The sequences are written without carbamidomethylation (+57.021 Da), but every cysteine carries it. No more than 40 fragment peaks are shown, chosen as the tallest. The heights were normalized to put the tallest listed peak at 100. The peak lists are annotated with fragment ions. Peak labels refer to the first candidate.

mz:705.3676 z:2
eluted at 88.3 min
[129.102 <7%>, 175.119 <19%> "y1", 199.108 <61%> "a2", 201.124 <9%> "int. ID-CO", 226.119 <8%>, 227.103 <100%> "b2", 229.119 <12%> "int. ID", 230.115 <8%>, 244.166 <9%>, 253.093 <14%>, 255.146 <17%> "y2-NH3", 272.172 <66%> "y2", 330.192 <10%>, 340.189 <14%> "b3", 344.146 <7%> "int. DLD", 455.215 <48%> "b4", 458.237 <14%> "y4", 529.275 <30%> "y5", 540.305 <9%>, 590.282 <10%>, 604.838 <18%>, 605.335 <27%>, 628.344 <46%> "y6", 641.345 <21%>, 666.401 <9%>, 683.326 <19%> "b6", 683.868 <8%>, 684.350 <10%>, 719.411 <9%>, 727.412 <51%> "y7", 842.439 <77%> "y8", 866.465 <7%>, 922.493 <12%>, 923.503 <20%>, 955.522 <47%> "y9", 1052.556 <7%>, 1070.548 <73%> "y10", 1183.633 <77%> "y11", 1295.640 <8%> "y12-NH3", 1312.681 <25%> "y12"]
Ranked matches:
* PEIDLDVVAGEPR	confident, 99%
PTMs: none
Cleavages seen: 11 of 12
Termini: one end was not made by the enzyme
Stretches of unproven order: G10-E11

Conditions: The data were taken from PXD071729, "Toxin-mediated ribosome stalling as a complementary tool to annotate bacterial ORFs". Sample source (organism): Mycobacterium tuberculosis H37Rv. The proteins had been digested by trypsin. MS used: Orbitrap Eclipse.